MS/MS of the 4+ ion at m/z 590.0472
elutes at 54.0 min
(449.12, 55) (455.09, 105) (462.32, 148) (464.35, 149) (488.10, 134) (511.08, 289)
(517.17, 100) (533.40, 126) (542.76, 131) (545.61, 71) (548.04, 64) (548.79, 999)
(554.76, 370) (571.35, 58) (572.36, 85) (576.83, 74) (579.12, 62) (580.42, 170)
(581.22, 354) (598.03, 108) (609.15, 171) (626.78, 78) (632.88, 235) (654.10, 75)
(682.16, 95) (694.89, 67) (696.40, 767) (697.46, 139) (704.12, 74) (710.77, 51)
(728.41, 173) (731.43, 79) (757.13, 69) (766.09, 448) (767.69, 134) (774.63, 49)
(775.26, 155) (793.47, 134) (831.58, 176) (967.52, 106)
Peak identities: 462.32 (y3) | 533.40 (y4) | 696.40 (y5) | 967.52 (y8) | 580.42 (b5) | 598.03 (b11++) | 731.43 (b14++) | 488.10 (b14+++) | 831.58 (b16++) | 554.76 (b16+++) | 609.15 (b17+++) | 632.88 (b18+++) | 766.09 (b15-H2O++) | 697.46 (y5 iso1)
Possible identities:
1. EHQKGNPTSTNPVASIYAWTR | 0.99
Modifications: none
Elemental formula: C103H157N31O33
Calculated monoisotopic mass: 2356.1560 Da
Bond coverage: 7 of 20
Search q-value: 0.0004
Order not fixed by the main ion series: E1-G5, N6-N11, P12-V13, S15-I16, W19-R21

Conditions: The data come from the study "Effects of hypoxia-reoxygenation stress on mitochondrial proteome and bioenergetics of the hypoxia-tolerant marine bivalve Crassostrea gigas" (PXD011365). Biological source: Magallana gigas. The sample: material: gill mitochondria. The proteins underwent trypsin digestion. Fragmentation was carried out by CID. Low-resolution MS/MS; allow 0.5 m/z on fragment masses.